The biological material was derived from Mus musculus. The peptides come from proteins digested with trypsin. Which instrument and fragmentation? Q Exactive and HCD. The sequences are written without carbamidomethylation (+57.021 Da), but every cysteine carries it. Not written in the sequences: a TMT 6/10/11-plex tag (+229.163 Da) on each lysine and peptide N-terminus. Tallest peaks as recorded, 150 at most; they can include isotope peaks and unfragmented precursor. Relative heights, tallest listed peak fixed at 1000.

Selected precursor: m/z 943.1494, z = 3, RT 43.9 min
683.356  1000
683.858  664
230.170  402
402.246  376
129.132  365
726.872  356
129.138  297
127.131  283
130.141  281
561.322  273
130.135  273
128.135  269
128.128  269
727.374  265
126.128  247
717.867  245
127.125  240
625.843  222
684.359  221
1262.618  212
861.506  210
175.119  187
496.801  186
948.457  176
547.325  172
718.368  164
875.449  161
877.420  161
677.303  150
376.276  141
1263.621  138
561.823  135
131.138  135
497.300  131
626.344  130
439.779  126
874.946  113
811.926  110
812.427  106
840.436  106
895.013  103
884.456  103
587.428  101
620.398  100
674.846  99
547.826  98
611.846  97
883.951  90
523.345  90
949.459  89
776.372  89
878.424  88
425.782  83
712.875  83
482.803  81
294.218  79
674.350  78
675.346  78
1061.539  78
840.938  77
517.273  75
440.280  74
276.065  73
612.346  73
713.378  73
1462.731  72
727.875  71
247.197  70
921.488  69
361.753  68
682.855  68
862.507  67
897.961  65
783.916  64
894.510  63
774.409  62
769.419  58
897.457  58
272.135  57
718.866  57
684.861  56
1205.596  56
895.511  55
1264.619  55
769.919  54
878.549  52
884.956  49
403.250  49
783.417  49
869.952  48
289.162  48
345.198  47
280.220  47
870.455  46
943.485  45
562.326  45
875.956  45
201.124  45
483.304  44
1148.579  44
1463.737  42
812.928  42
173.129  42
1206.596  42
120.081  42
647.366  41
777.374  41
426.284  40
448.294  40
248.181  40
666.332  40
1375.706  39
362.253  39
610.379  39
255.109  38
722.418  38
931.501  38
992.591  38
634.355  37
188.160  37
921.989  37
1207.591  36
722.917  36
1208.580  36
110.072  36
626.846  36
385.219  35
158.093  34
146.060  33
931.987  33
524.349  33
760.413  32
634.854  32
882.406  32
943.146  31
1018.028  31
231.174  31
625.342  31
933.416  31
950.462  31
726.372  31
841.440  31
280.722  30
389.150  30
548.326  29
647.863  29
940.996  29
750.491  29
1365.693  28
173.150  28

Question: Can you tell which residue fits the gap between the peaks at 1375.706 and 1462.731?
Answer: A residue mass of 87.032, that of serine (S), matches the observed gap of 87.025.

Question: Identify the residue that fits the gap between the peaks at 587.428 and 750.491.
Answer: The spacing of 163.063 matches tyrosine (Y), whose residue mass is 163.063.

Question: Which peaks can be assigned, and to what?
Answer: reporter ion = 126.128, reporter ion = 127.125, reporter ion = 127.131, reporter ion = 128.128, reporter ion = 128.135, reporter ion = 129.132, reporter ion = 129.138, reporter ion = 130.135, reporter ion = 130.141, reporter ion = 131.138, y1-NH3 = 158.093, internal SL-CO = 173.129, y1 = 175.119, internal SL = 201.124, tag ion = 230.170, tag ion+i = 231.174, y2-NH3 = 272.135, internal CD = 276.065, y2 = 289.162, b1^2 = 294.218, y3-NH3 = 385.219, internal CDI = 389.150, y3 = 402.246, y3+i = 403.250, b3^2 = 439.779, b3^2+i = 440.280, b4^2 = 496.801, b4^2+i = 497.300, y4 = 517.273, b5^2 = 561.322, b5^2+i = 561.823, b5^2+2i = 562.326, b1 = 587.428, b6^2 = 625.843, b6^2+i = 626.344, b6^2+2i = 626.846, b7-H2O^2 = 674.350, b7-NH3^2 = 674.846, b7-NH3^2+i = 675.346, y5 = 677.303, b7^2 = 683.356, b7^2+i = 683.858, b7^2+2i = 684.359, b7^2+3i = 684.861, b8-H2O^2 = 717.867, b8-H2O^2+i = 718.368, b8-H2O^2+2i = 718.866, b8^2 = 726.872, b8^2+i = 727.374, b8^2+2i = 727.875, b2 = 750.491, b9-H2O^2 = 774.409, y6 = 776.372, y6+i = 777.374, b9^2 = 783.417, b9^2+i = 783.916, b10^2 = 811.926, b10^2+i = 812.427, b10^2+2i = 812.928, b11^2 = 840.436, b11^2+i = 840.938, b11^2+2i = 841.440, b12-H2O^2 = 874.946, b12-H2O^2+i = 875.449, b12-H2O^2+2i = 875.956, y7 = 877.420, y7+i = 878.424, b3 = 878.549, b12^2 = 883.951, b12^2+i = 884.456, b12^2+2i = 884.956, b13-NH3^2 = 931.987, p^3 = 943.146, p^3+i = 943.485, y8 = 948.457, y8+i = 949.459, y8+2i = 950.462, b4 = 992.591, y9 = 1061.539, y10 = 1148.579, y11 = 1205.596, y11+i = 1206.596, y11+2i = 1207.591, y12 = 1262.618, y12+i = 1263.621, y12+2i = 1264.619, y13 = 1375.706, y14 = 1462.731, y14+i = 1463.737

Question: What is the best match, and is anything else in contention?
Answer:
1. KYQNEEDSLGGSLATVCDINR, almost certain

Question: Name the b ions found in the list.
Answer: b1, b2, b3, b4, b5, b6, b7, b8, b9, b10, b11 and b12.

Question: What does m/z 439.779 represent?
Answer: Peak at m/z 439.779, assigned b3^2: the first 3 residues (KYQ), charge 2+.

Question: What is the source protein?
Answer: 2-methoxy-6-polyprenyl-1,4-benzoquinol methylase, mitochondrial (Coq5, Q9CXI0), residues 154 to 174.